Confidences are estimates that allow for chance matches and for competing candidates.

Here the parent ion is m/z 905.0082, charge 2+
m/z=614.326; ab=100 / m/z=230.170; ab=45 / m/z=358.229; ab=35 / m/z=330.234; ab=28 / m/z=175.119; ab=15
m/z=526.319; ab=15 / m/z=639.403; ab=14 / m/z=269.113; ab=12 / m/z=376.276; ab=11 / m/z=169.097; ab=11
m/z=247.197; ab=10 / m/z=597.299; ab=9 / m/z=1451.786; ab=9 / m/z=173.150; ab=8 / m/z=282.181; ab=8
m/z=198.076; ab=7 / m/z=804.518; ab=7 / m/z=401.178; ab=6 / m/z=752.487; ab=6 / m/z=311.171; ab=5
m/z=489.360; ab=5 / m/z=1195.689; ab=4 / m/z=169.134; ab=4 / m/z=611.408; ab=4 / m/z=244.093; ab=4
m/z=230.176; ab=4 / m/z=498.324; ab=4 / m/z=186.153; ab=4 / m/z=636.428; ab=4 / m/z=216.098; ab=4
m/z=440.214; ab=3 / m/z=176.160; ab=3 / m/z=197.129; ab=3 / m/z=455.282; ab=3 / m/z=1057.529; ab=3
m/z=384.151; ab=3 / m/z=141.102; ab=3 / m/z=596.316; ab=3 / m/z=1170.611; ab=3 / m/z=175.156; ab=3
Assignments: 614.33 [y(5)] | 230.17 [intact tag] | 358.23 [b(1)] | 330.23 [a(1)] | 175.12 [y(1)] | 526.32 [b(3)] | 639.40 [b(4)] | 169.10 [int. PA] | 597.30 [y(5)-NH3] | 1451.79 [y(13)] | 282.18 [int. PAI] | 401.18 [y(3)-NH3] | 752.49 [b(5)] | 311.17 [int. PVN] | 1195.69 [b(9)] | 169.13 [int. PV-CO] | 611.41 [a(4)] | 244.09 [int. NE] | 498.32 [a(3)] | 216.10 [int. SQ] | 440.21 [int. PVNE] | 197.13 [int. PV] | 455.28 [b(2)] | 1057.53 [y(9)] | 141.10 [int. PA-CO] | 596.32 [y(5)-H2O] | 1170.61 [y(10)]
Assignment: [+229.1629]-QPAIISQLDPVNER
Posterior probability: 0.99
Theoretical neutral mass: 1807.9995 Da
Precursor mass error: +1.3 ppm
Matched intensity: 81%
Cleavages seen: 7 of 13
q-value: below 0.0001
Protein match: ATP-dependent RNA helicase A (DHX9, Q08211)
Residues the ladder does not order: S6-D9, P10-E13

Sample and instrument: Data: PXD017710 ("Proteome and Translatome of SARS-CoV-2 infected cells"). Organism(s): Homo sapiens. Experimental condition: run type: fraction series; material: cells; fraction: 3. The proteins underwent trypsin digestion. Recorded with HCD fragmentation (instrument: Q Exactive HF).